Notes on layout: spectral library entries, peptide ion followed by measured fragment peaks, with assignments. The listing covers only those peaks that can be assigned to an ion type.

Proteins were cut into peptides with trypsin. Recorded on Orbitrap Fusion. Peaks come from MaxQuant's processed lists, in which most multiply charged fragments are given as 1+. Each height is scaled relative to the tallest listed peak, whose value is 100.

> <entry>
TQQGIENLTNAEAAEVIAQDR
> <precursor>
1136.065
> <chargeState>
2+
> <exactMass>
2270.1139
Product m/z	relative abundance	label
101.071	19	Q immonium
175.119	54	y1
230.114	66	b2
299.170	15	QGI internal
341.141	17	b3-NH3
358.174	17	b3
415.191	19	b4
489.241	100	y4
602.320	61	y5
701.392	27	y6
901.463	24	y8
1101.545	20	y10
1286.632	38	y12
1387.686	44	y13
1614.820	48	y15
1743.843	19	y16
Posterior probability: 99%

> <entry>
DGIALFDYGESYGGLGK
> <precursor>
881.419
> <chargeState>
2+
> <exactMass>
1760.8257
Product m/z	relative abundance	label
120.081	26	F immonium
204.133	27	y2
258.143	25	a3
286.139	100	b3
357.177	72	b4
431.260	30	y5
681.359	42	y7
867.408	21	y9
1145.499	21	y11
1292.571	51	y12
Posterior probability: 99%